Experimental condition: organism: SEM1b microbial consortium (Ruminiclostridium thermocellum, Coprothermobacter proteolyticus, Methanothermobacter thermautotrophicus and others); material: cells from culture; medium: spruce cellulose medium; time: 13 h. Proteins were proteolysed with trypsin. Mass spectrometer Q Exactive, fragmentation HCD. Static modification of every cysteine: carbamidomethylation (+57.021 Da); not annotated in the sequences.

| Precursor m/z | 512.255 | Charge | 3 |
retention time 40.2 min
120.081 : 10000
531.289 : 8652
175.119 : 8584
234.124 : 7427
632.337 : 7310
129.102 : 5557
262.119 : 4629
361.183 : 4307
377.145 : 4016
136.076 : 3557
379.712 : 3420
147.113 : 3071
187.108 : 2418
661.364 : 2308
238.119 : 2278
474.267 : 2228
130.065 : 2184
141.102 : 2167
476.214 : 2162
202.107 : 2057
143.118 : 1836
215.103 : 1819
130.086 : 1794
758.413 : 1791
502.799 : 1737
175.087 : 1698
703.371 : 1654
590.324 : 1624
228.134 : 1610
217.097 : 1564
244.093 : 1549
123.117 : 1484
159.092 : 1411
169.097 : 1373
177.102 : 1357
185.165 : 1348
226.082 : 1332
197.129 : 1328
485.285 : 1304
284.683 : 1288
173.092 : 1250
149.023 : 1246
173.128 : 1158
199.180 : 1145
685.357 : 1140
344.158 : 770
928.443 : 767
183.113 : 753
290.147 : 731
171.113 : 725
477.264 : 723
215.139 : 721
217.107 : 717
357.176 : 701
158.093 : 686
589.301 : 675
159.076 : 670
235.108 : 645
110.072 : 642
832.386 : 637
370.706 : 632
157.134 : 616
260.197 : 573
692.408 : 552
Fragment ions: 175.119 is y1 +R, 290.147 is y2 +D, 361.183 is y3 +A, 474.267 is y4 +L, 531.289 is y5 +G, 632.337 is y6 +T, 703.371 is y7 +A, 262.119 is b2 +NF, 377.145 is b3 +D, 476.214 is b4 +V, 589.301 is b5 +L, 832.386 is b7 +NE, 158.093 is y1-NH3, 344.158 is y3-NH3, 685.357 is y7-H2O, 928.443 is y9-H2O, 234.124 is a2, 143.118 is int(GL-CO), 159.076 is int(TG), 171.113 is int(GL), 173.092 is int(AT), 187.108 is int(DV-CO), 215.103 is int(DV), 226.082 is int(NE-H2O), 228.134 is int(LN), 244.093 is int(NE), 357.176 is int(LNE), 120.081 is imm F
Rank 1: NFDVLNEATGLADR
Est. probability: 99%
Modifications: none
Chemical formula: C65H103N19O24
Theoretical neutral mass: 1533.7423 Da
Bond coverage: 11 of 13
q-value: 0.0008
Source protein: Alkyl hydroperoxide reductase C (Cthe_1965, A3DGV4)
Position in protein: 107-120
Protein's organism: Acetivibrio thermocellus
Measured neutral mass: 1533.743 Da
Order taken from the database: N1-F2, N6-E7